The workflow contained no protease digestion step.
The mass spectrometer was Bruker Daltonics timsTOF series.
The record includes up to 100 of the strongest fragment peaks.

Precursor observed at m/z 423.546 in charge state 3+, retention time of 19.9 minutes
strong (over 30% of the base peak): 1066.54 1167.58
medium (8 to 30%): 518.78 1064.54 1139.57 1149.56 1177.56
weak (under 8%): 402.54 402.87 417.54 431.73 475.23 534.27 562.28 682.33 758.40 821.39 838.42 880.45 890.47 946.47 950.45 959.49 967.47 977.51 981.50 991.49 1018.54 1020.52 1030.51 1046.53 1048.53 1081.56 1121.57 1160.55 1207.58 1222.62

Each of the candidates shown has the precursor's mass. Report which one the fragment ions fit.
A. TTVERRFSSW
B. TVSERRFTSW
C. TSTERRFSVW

A, peptide TTVERRFSSW. Matched b and y ions by option: 8 for A, 4 for B and 2 for C.

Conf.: 0.99
Annotation:
- 417.54: p-H2O^3
- 475.23: y7-H2O^2
- 682.33: y5
- 821.39: y6-NH3
- 838.42: y6
- 890.47: b7
- 950.45: y7-NH3
- 959.49: b8-H2O
- 967.47: y7
- 977.51: b8
- 1046.53: b9-H2O
- 1048.53: y8-H2O
- 1064.54: b9
- 1066.54: y8
- 1149.56: y9-H2O
- 1167.58: y9